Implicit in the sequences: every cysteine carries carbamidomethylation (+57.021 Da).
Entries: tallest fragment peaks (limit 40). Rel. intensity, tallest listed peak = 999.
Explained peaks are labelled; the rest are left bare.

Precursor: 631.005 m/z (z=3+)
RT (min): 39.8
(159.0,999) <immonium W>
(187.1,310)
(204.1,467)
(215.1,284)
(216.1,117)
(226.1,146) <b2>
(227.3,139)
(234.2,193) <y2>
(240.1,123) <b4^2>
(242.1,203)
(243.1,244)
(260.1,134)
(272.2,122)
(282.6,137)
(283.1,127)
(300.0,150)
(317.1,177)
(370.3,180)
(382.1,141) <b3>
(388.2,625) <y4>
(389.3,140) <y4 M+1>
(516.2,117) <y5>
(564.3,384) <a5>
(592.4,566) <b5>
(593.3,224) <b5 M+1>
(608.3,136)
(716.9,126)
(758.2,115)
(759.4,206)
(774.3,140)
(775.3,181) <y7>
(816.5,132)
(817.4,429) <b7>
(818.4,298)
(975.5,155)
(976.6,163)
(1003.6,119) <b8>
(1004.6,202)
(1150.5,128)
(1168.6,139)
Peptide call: [Gln->pyro-Glu]-QNRPIPQWIQMKPGSK
Confidence: very high, 99%
Elemental formula: C85H135N25O22S
Share of listed intensity explained: 48%
Protein match: Ribosomal protein eL39-like 2 (RPL39L, Q96EH5)
Protein positions: 19-34
Species: Homo sapiens
Order not fixed by the main ion series: Q1-N2, P6-Q7, Q10-M11, P13-G14, S15-K16

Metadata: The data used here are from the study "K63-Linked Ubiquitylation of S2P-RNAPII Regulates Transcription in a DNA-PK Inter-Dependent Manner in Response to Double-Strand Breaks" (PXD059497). Source species: Homo sapiens. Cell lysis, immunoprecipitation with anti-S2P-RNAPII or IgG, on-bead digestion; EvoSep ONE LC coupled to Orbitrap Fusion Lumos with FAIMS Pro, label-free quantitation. Conditions of this sample: strain: U2OS; material: cell lysate immunoprecipitate; treatment: neocarzinostatin; time: 2 h; antibody: control IgG; extract: immunoprecipitation, on-bead digestion. The proteins had been digested by trypsin. Fragmentation by HCD; spectra measured on Orbitrap Fusion Lumos. MS2 resolution: low (0.5 m/z tolerance).